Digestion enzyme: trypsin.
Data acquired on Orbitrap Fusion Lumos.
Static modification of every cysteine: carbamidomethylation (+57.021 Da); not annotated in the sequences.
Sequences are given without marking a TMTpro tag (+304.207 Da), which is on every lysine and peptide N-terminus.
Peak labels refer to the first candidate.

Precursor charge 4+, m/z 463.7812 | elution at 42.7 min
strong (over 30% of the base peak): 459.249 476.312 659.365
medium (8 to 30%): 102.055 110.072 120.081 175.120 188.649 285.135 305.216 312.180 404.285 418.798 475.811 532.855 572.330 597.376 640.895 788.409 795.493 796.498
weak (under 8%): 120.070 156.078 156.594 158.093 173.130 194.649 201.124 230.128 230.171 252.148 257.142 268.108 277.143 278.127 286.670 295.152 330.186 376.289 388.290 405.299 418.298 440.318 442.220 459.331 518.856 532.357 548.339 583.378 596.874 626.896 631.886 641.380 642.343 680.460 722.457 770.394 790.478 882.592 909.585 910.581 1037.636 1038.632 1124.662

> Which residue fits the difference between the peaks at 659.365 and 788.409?
Observed 129.044, residue mass 129.043, matched to glutamate (E).

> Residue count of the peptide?
10 residues in total.

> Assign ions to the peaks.
y1+ = 175.120 | y2+ = 312.180 | y2++ = 156.594 | y3+ = 459.249 | y3++ = 230.128 | y4+ = 572.330 | y4++ = 286.670 | y5+ = 659.365 | y5++ = 330.186 | y6+ = 788.409 | b1+ = 404.285 | b2++ = 418.798 | b3++ = 476.312 | b4++ = 532.855 | b5++ = 597.376 | b6++ = 640.895 | y1-NH3+ = 158.093 | y2-NH3+ = 295.152 | y3-NH3+ = 442.220 | y5-NH3+ = 642.343 | y6-H2O+ = 770.394 | b6-H2O++ = 631.886 | a1+ = 376.289 | internal-SL-CO = 173.130 | internal-SL = 201.124 | internal-FH-CO = 257.142 | internal-FH = 285.135 | internal-KD = 548.339 | immonium E = 102.055 | immonium H = 110.072 | immonium F = 120.081 | whole tag = 305.216

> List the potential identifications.
VKDLESLFHR 99%

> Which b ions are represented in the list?
b1, b2, b3, b4, b5 and b6.

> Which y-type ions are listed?
y1, y2, y3, y4, y5 and y6.